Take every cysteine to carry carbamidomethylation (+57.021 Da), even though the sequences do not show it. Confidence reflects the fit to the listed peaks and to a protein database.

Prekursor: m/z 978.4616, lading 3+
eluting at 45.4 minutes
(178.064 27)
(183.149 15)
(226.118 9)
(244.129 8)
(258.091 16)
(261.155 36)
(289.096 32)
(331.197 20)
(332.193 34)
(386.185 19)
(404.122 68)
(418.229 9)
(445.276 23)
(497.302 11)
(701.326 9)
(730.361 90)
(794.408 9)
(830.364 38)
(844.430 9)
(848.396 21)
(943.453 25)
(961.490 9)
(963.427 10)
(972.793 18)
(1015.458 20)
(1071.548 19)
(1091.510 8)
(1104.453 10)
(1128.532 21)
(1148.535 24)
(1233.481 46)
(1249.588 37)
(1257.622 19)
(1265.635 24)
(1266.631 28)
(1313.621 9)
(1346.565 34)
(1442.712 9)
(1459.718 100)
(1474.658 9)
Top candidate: CQDPCKDTVEIKPITGKDCQDIANK
P(correct): 99%
Alternatives: none found
Chemical formula: C120H201N35O44S3
Theoretical neutral mass: 2932.3729 Da
Organism: Salmo salar
Order taken from the database: C1-Q2, P4-V9, P13-I14, C19-D21, N24-K25
Fragment matches:
(178.064 27) [n/a]
(183.149 15) [n/a]
(226.118 9) [n/a]
(244.129 8) [y2-NH3]
(258.091 16) [internal-PC]
(261.155 36) [y2]
(289.096 32) [b2]
(331.197 20) [n/a]
(332.193 34) [y3]
(386.185 19) [internal-PCK]
(404.122 68) [b3]
(418.229 9) [n/a]
(445.276 23) [y4]
(497.302 11) [n/a]
(701.326 9) [internal-PCKDTV]
(730.361 90) [y13^2]
(794.408 9) [y14^2]
(830.364 38) [n/a]
(844.430 9) [n/a]
(848.396 21) [y7]
(943.453 25) [n/a]
(961.490 9) [n/a]
(963.427 10) [y8]
(972.793 18) [precursor-NH3^3]
(1015.458 20) [n/a]
(1071.548 19) [n/a]
(1091.510 8) [y9]
(1104.453 10) [b9]
(1128.532 21) [n/a]
(1148.535 24) [y10]
(1233.481 46) [b10]
(1249.588 37) [y11]
(1257.622 19) [n/a]
(1265.635 24) [y22^2]
(1266.631 28) [n/a]
(1313.621 9) [n/a]
(1346.565 34) [b11]
(1442.712 9) [n/a]
(1459.718 100) [y13]
(1474.658 9) [b12]

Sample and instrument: Sample species: Salmo salar. Recorded for this sample: material: blood plasma. The protease here was trypsin. Acquisition was done on Q Exactive.